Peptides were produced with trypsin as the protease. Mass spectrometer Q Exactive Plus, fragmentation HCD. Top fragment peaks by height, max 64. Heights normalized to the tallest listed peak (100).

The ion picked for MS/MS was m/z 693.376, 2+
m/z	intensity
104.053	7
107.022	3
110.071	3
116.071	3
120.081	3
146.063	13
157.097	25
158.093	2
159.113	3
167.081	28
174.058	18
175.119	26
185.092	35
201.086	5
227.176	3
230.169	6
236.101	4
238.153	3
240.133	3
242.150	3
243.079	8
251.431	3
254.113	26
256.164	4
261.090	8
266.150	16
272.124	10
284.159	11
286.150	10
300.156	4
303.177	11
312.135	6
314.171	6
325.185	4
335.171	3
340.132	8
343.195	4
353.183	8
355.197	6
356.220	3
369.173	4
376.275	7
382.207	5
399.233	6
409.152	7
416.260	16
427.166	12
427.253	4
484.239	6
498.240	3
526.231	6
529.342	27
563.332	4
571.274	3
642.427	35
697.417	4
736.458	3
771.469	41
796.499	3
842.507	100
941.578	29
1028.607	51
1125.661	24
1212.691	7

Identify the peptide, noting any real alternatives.
[Acetyl]-MSPSVAELLLQR
Match confidence: secure
Alternative assignments: none close

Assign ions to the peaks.
104.053 (imm(M)), 146.063 (a1), 157.097 (int SP-CO), 158.093 (y1-NH3), 167.081 (int SP-H2O), 174.058 (b1), 175.119 (y1), 185.092 (int SP), 201.086 (int AE), 227.176 (int LL), 242.150 (int LQ), 243.079 (b2-H2O), 254.113 (int SPS-H2O), 261.090 (b2), 266.150 (int PSV-H2O), 272.124 (int SPS), 284.159 (int PSV), 286.150 (y2-NH3), 300.156 (int VAE), 303.177 (y2), 314.171 (int AEL), 340.132 (b3-H2O), 355.197 (int PSVA), 356.220 (int ELL), 399.233 (y3-NH3), 416.260 (y3), 427.166 (b4-H2O), 427.253 (int AELL), 484.239 (int PSVAE), 526.231 (b5-H2O), 529.342 (y4), 563.332 (y10++), 642.427 (y5), 771.469 (y6), 842.507 (y7), 941.578 (y8), 1028.607 (y9), 1125.661 (y10), 1212.691 (y11)

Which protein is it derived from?
Phenylalanine--tRNA ligase alpha subunit (FARSA, Q5ZJQ2), residues 1 to 12 (shared; other genes: 4).

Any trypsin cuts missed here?
Missed sites: 0.

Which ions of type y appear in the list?
y1, y2, y3, y4, y5, y6, y7, y8, y9, y10 and y11.